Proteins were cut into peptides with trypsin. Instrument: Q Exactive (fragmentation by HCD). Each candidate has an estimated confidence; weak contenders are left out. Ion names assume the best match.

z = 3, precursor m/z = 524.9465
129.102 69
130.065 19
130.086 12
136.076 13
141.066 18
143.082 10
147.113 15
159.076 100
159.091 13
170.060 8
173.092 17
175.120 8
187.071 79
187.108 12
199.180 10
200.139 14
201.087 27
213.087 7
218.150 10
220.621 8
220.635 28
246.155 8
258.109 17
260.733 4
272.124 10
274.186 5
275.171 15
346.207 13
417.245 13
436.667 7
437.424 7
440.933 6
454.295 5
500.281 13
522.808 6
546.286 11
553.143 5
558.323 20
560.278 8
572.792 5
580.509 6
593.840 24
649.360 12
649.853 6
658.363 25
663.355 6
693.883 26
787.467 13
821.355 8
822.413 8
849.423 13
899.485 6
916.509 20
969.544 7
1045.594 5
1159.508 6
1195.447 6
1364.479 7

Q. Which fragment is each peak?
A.
| m/z | ion |
|---|---|
| 147.113 | y1 |
| 218.150 | y2 |
| 275.171 | y3 |
| 346.207 | y4 |
| 417.245 | y5 |
| 546.286 | y6 |
| 787.467 | y8 |
| 916.509 | y9 |
| 522.808 | y10(2+) |
| 558.323 | y11(2+) |
| 593.840 | y12(2+) |
| 658.363 | y13(2+) |
| 693.883 | y14(2+) |
| 187.071 | b2 |
| 258.109 | b3 |
| 129.102 | y1-H2O |
| 130.086 | y1-NH3 |
| 200.139 | y2-H2O |
| 899.485 | y9-NH3 |
| 649.360 | y13-H2O(2+) |
| 649.853 | y13-NH3(2+) |
| 159.076 | a2 |
| 143.082 | internal-AA |
| 173.092 | internal-AE-CO |
| 201.087 | internal-AE |
| 272.124 | internal-AAE |

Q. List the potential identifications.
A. DAAEAAKEKLEAAGAK [very high, 99%]

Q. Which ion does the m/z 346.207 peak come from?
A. m/z 346.207 is due to y4, that is, the last 4 residues (AGAK), charge 1+.

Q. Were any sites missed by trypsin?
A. The sequence shows 2: after K7 and K9.